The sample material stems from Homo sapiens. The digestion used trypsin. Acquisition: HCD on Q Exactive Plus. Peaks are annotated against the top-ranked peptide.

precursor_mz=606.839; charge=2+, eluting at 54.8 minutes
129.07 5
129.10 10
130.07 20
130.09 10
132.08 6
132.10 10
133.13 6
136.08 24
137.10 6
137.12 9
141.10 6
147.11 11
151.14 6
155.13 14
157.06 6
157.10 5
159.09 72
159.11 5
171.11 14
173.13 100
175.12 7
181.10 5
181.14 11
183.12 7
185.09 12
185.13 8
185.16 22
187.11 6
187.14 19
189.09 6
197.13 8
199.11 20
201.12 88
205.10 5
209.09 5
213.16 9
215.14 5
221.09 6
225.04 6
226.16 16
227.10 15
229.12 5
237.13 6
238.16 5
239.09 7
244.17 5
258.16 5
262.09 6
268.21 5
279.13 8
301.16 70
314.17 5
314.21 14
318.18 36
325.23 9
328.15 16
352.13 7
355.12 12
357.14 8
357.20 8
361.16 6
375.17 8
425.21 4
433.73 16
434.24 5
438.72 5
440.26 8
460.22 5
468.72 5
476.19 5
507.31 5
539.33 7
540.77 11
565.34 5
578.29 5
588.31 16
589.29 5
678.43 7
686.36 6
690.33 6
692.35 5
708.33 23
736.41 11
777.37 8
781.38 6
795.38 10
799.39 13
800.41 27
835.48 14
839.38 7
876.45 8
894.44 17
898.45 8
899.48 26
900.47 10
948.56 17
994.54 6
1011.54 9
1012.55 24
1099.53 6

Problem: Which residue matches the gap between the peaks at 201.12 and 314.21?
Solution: Measured gap 113.09 versus residue mass 113.08: a match to leucine or isoleucine (L/I).

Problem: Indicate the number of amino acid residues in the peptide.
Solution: 11 amino acid residues.

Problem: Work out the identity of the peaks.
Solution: {"y1": 155.13, "y2": 226.16, "y3": 325.23, "y4": 440.26, "y5": 539.33, "y6": 686.36, "y7": 800.41, "y8": 899.48, "y9": 1012.55, "b2": 201.12, "b3": 314.21, "y1-H2O": 137.12, "y7-CH4SO": 736.41, "y8-CH4SO": 835.48, "y9-CH4SO": 948.56, "y9-H2O": 994.54, "b2-H2O": 183.12, "a2": 173.13, "int. VNM[Oxidation]": 361.16, "int. VNM[Oxidation]V": 460.22}

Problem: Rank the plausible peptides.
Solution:
* TVIVNM[Oxidation]VDVAK[Label:13C(6)15N(2)] (confident)

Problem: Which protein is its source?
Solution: Eukaryotic translation initiation factor 5 (EIF5, P55010), residues 34 to 44.

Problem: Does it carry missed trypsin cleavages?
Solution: None.

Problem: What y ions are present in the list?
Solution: y1, y2, y3, y4, y5, y6, y7, y8 and y9.

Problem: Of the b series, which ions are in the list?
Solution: b2 and b3.